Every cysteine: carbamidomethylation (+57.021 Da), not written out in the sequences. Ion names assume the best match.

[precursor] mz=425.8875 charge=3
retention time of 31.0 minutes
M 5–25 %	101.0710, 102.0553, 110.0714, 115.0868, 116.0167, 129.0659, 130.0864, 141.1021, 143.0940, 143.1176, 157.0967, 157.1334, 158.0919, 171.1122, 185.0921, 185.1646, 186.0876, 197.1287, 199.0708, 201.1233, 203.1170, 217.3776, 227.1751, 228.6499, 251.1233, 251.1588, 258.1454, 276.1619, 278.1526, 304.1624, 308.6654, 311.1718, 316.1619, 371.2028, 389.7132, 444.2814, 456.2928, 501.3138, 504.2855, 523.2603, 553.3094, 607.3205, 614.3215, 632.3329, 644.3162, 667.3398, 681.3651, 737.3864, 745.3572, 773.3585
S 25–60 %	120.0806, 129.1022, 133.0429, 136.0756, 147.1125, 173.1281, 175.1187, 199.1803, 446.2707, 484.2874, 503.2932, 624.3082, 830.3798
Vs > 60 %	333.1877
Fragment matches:
y1	175.1187
y2	276.1619
y3	333.1877
y4	446.2707
y5	503.2932
y6	632.3329
b3	371.2028
b4	484.2874
b5	644.3162
b6	773.3585
b7	830.3798
y1-NH3	158.0919
y3-NH3	316.1619
y6-H2O	614.3215
b2-NH3++	120.0806
a4	456.2928
immonium E	102.0553
immonium C(cam)	133.0429
Possible identities: {"VRDLCEGIGTR": 0.99}
Share of listed intensity explained: 41% | Bonds covered: 8 of 10 | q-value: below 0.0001 | Neutral mass: 1274.641 Da | Order not shown by the fragments: V1-D3

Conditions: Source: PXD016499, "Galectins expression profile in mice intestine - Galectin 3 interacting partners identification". The sample was sourced from Mus musculus. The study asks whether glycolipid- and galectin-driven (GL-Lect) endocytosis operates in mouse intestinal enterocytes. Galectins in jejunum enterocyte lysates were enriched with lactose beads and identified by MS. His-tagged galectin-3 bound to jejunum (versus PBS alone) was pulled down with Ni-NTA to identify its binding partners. Sample conditions: strain: C57BL/6; material: jejunum enterocytes. Proteins were digested with trypsin. Tandem mass spectra were obtained by HCD.